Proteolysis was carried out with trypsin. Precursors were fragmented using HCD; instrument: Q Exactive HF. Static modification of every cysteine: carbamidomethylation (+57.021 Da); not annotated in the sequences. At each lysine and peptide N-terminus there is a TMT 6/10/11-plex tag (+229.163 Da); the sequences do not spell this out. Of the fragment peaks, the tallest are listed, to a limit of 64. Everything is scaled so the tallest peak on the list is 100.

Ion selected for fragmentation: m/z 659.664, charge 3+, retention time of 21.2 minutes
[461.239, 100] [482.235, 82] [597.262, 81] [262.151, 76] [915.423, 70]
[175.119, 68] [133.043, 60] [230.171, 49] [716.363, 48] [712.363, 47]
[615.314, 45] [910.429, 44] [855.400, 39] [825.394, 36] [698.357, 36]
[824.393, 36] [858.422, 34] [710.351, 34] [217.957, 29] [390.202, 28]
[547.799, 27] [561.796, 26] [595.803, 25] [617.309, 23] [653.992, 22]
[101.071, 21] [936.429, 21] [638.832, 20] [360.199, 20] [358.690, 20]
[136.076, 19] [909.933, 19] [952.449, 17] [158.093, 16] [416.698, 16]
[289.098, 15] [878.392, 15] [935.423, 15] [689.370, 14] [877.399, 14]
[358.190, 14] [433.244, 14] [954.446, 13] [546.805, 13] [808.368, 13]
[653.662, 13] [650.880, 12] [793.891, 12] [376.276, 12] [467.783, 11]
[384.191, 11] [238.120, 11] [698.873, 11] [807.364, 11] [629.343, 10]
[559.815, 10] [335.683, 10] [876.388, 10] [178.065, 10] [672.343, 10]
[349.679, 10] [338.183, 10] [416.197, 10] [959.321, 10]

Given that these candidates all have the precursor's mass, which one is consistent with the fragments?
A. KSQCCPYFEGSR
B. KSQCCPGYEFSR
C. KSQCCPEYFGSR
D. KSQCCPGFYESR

KSQCCPGFYESR (D). Totals of matched b and y ions: 5 for A, 6 for B, 5 for C and 8 for D.

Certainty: 0.99
Labelled peaks:
m/z 101.071: imm(Q)
m/z 133.043: imm(C(cam))
m/z 136.076: imm(Y)
m/z 158.093: y1-NH3
m/z 175.119: y1
m/z 230.171: tag ion
m/z 262.151: y2
m/z 561.796: b5(2+)
m/z 638.832: b7(2+)
m/z 653.662: parent-H2O(3+)
m/z 653.992: parent-NH3(3+)
m/z 712.363: b8(2+)
m/z 793.891: b9(2+)
m/z 855.400: y7
m/z 858.422: b10(2+)